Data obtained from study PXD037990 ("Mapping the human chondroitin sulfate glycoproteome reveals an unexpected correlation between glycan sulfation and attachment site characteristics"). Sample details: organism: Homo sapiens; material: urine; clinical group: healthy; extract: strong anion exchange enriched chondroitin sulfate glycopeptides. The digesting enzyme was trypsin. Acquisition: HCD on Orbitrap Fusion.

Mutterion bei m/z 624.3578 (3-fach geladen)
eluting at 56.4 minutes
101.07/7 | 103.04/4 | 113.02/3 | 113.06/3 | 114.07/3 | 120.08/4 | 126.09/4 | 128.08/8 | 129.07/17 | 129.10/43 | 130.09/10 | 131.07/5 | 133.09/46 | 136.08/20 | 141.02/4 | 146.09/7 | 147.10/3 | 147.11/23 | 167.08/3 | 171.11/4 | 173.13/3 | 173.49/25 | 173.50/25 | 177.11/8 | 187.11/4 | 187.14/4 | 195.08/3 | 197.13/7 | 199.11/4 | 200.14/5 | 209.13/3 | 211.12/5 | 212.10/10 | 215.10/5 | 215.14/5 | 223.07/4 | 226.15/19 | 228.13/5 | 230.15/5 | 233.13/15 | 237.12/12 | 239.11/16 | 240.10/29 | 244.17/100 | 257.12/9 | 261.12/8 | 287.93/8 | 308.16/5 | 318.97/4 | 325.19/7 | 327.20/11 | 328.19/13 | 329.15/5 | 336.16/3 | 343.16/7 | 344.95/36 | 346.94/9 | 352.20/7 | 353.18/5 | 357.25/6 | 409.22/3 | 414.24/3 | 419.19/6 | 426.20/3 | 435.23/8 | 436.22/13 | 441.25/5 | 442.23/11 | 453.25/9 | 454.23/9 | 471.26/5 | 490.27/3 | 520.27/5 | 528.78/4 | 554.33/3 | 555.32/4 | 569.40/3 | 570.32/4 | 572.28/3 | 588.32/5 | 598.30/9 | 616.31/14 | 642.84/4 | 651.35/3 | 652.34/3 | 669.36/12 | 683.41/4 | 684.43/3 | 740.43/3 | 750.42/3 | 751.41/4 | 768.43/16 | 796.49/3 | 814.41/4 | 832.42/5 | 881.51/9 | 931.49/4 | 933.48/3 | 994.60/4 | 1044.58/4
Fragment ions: 101.07 -> a1, 129.10 -> y1-H2O, 130.09 -> y1-NH3, 136.08 -> imm(Y), 147.11 -> y1, 226.15 -> y2-H2O, 239.11 -> b2-H2O, 240.10 -> b2-NH3, 244.17 -> y2, 257.12 -> b2, 327.20 -> int PTK, 328.19 -> int IDV, 343.16 -> int NID, 352.20 -> b3-H2O, 353.18 -> b3-NH3, 357.25 -> y3, 441.25 -> int PTKN, 442.23 -> int NIDV, 453.25 -> b4-H2O, 454.23 -> b4-NH3, 471.26 -> b4, 490.27 -> int YPTK, 528.78 -> b9-H2O++, 554.33 -> int PTKNI, 569.40 -> y5, 616.31 -> b5-H2O, 642.84 -> b11-H2O++, 669.36 -> int PTKNID, 684.43 -> y6, 814.41 -> b7-H2O, 832.42 -> b7
ID: QQLTYPTKNIDVIIPK, very strong
Formula: C86H143N21O25
Error: -2.6 ppm
Explained intensity: 46%
Cleavages seen: 8 of 15
Stretches of unproven order: L3-T4, Y5-T7, K8-I10, V12-I13